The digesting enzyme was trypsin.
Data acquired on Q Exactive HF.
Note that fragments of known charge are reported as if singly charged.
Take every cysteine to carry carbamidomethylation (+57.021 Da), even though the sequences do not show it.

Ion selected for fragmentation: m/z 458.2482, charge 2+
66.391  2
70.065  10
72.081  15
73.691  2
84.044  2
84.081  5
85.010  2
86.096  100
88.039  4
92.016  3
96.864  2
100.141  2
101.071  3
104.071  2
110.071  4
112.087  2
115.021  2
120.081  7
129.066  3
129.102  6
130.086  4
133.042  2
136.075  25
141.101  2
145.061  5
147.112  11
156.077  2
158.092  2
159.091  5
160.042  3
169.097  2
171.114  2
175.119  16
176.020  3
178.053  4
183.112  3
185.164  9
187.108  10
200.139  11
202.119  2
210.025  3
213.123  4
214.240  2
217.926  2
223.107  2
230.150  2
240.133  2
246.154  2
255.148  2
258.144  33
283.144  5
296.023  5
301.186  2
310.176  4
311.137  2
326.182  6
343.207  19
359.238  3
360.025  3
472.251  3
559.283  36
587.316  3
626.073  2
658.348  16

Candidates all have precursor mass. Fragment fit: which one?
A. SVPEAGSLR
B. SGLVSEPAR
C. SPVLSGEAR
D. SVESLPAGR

B (SGLVSEPAR).

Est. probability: 99%
Annotation: 70.065 (immonium P); 72.081 (immonium V); 84.044 (immonium E-H2O); 86.096 (immonium L/I); 112.087 (immonium R-NH3); 141.101 (internal-PA-CO); 145.061 (b2); 158.092 (y1-NH3); 169.097 (internal-PA); 171.114 (internal-GL); 175.119 (y1); 187.108 (internal-VS); 230.150 (a3); 240.133 (b3-H2O); 246.154 (y2); 258.144 (b3); 326.182 (y3-NH3); 343.207 (y3); 472.251 (y4); 559.283 (y5); 658.348 (y6)